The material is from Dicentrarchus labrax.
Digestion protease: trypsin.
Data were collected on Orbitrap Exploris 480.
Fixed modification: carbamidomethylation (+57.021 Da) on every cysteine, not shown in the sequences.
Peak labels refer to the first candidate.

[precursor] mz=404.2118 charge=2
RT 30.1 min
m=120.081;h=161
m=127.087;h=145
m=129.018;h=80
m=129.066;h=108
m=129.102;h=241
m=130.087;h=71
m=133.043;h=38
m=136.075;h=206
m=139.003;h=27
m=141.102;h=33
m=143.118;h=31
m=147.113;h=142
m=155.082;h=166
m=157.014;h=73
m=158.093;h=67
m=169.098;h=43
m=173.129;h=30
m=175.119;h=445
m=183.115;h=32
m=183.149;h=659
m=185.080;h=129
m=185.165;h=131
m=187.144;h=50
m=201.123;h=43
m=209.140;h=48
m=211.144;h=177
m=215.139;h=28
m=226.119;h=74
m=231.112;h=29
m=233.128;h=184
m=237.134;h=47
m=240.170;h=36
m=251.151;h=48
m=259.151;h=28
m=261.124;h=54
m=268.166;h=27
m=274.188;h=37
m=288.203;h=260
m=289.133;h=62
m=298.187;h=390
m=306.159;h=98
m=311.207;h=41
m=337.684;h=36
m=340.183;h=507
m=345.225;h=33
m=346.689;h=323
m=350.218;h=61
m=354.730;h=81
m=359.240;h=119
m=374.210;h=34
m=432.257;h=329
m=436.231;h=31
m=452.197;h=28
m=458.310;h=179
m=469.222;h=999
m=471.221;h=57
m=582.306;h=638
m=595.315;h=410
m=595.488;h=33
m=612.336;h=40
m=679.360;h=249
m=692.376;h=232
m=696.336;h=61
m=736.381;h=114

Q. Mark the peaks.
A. 175.119 (y1), 306.159 (y2), 469.222 (y3), 582.306 (y4), 679.360 (y5), 340.183 (y5^2), 736.381 (y6), 129.066 (b2), 226.119 (b3), 158.093 (y1-NH3), 289.133 (y2-NH3), 452.197 (y3-NH3), 268.166 (int(GPI)), 374.210 (int(PIY)), 136.075 (Y immonium)

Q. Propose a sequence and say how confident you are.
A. AGPIYMR, secure, 99%